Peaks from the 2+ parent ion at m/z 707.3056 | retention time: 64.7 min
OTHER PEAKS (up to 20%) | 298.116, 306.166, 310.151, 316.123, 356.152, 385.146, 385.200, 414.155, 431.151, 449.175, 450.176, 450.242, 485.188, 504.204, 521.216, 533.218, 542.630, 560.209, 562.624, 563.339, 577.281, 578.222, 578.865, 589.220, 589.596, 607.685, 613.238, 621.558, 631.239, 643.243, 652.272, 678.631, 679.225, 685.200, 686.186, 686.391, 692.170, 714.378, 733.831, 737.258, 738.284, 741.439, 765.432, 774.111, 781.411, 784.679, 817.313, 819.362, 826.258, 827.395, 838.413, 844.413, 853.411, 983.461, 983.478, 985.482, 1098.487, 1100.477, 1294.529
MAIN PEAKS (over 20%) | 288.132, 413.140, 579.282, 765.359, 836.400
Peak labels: 450.242 is y3 +QFR | 579.282 is y4 +E | 765.359 is y5 +W | 836.400 is y6 +A | 983.478 is y7 +F | 1098.487 is y8 +D | 316.123 is b2 +EW | 431.151 is b3 +D | 578.222 is b4 +F | 819.362 is y6-NH3 | 298.116 is b2-H2O | 413.140 is b3-H2O | 560.209 is b4-H2O | 631.239 is b5-H2O | 817.313 is b6-H2O | 288.132 is a2 | 449.175 is WDF internal
Peptide matches:
1) EWDFAWEQFR: 0.99
Modified residues: none | Formula: C68H84N16O18 | Calculated monoisotopic mass: 1412.6149 Da | Intensity explained: 54% | Bond coverage: 6 of 9 | Precursor neutral mass: 1412.597 Da

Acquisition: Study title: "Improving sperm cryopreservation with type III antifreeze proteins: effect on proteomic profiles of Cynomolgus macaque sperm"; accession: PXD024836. Experimental condition: organism: Macaca fascicularis; material: sperm. For digestion, trypsin was used. Acquisition was done on timsTOF Pro.